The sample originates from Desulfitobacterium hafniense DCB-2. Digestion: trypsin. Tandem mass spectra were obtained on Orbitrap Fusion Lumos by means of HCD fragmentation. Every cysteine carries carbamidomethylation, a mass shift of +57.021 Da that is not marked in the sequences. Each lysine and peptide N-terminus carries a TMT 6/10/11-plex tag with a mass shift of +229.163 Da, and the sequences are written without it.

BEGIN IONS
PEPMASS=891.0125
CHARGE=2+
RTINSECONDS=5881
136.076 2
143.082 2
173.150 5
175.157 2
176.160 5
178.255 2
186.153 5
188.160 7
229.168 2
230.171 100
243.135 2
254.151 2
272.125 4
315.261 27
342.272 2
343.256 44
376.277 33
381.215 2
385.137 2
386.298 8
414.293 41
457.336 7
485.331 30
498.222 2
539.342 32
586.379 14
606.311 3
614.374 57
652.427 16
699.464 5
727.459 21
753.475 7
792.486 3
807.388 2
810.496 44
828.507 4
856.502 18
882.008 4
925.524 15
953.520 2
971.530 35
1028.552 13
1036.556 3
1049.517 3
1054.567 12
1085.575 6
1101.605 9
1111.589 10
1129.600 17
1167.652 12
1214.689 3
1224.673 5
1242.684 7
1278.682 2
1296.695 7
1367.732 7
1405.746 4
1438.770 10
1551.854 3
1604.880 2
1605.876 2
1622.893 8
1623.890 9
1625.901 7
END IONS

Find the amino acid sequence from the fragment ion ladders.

The neutral mass is 1780.010 Da for the 2+ precursor at m/z 891.0125.

y series from the C-terminal end, starting value H2O + H+ (19.018):
y1 376.277: +357.259 = K(+229.16)
y2 539.342: +163.065 = Y
y3 652.427: +113.085 = L/I
y4 753.475: +101.048 = T
y5 810.496: +57.021 = G
y6 925.524: +115.028 = maybe D
y7 1054.567: +129.043 = E
y8 1167.652: +113.085 = L/I
y9 1296.695: +129.043 = E
y10 1367.732: +71.037 = A
y11 1438.770: +71.038 = A
From the end of the y ladder to the whole peptide (MH+): 342.25 = L/I with the terminal +229.16

Beginning at a proton (1.007), read the b ions from the N-terminus:
b1 343.256: +342.249 = L/I with the terminal +229.16
b2 414.293: +71.037 = A
b3 485.331: +71.038 = A
b4 614.374: +129.043 = E
b5 727.459: +113.085 = L/I
b6 856.502: +129.043 = E
b7 971.530: +115.028 = maybe D
b8 1028.552: +57.022 = G
b9 1129.600: +101.048 = T
b10 1242.684: +113.084 = L/I
b11 1405.746: +163.062 = Y
End of the b ladder to MH+ - H2O: 357.26 = K(+229.16)

The steps fix LAAELE<gap 115.028>GTLYK, where a mass stands for residues that they leave open. Leu and Ile weigh the same, so both are written L.

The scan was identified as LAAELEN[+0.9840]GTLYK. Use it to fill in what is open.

N[+0.9840] weighs 115.027, for the gap of 115.028.
Peptide mass: 1780.002 Da (calculated).

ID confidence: firm
Assigned peaks: 136.08 Imm-Y, 143.08 internal-AA, 230.17 intact tag, 243.14 internal-EL, 272.13 internal-AAE, 315.26 a1, 343.26 b1, 376.28 y1, 386.30 a2, 414.29 b2, 457.34 a3, 485.33 b3, 539.34 y2, 586.38 a4, 614.37 b4, 652.43 y3, 699.46 a5, 727.46 b5, 753.48 y4, 792.49 y5-H2O, 810.50 y5, 828.51 a6, 856.50 b6, 882.01 prec-H2O++, 925.52 y6, 953.52 b7-H2O, 971.53 b7, 1028.55 b8, 1036.56 y7-H2O, 1054.57 y7, 1101.61 a9, 1111.59 b9-H2O, 1129.60 b9, 1167.65 y8, 1214.69 a10, 1224.67 b10-H2O, 1242.68 b10, 1278.68 y9-H2O, 1296.70 y9, 1367.73 y10, 1405.75 b11, 1438.77 y11